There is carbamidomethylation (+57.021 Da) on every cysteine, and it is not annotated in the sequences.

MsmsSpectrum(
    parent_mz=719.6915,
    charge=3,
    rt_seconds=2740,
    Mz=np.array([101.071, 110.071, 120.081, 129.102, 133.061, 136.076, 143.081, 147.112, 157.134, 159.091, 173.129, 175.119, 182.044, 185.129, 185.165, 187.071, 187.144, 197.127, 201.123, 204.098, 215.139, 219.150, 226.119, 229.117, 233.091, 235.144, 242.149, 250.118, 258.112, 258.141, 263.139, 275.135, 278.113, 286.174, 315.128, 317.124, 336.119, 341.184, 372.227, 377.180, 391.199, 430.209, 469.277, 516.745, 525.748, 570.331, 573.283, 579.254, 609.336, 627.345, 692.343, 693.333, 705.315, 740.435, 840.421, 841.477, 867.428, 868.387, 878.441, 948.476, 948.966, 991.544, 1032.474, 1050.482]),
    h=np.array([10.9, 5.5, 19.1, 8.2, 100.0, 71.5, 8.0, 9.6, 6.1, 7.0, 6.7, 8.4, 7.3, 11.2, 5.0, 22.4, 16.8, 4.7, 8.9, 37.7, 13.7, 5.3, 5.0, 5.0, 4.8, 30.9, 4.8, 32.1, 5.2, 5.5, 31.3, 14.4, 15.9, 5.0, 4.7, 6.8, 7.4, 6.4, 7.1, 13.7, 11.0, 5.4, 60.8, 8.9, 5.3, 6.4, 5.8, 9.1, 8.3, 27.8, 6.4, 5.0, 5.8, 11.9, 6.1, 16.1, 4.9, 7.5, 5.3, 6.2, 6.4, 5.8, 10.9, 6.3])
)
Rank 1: NYLDAQYYGDITIGTPPQK, very high
Molecular formula: C98H145N23O32 | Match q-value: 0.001 | Measured neutral mass: 2156.053 Da | Residues the ladder does not order: N1-Y2, D4-Q6, Y8-I11, P17-Q18
Ion assignments: 147.112 [y1], 372.227 [y3], 469.277 [y4], 235.144 [y4²⁺], 570.331 [y5], 627.345 [y6], 740.435 [y7], 841.477 [y8], 278.113 [b2], 391.199 [b3], 705.315 [b6], 868.387 [b7], 129.102 [y1-H2O], 258.141 [y2-NH3], 609.336 [y6-H2O], 250.118 [a2], 315.128 [int DAQ], 336.119 [int YGD], 101.071 [immonium Q], 136.076 [immonium Y]

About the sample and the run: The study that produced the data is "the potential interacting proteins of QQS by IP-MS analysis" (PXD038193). Biological source: Arabidopsis thaliana. Sample details: material: anthers; time: flower stage 12-15; genotype: wild type; extract: anti-FLAG immunoprecipitation. Proteolysis: trypsin. The instrument was LTQ, and the fragmentation method was HCD.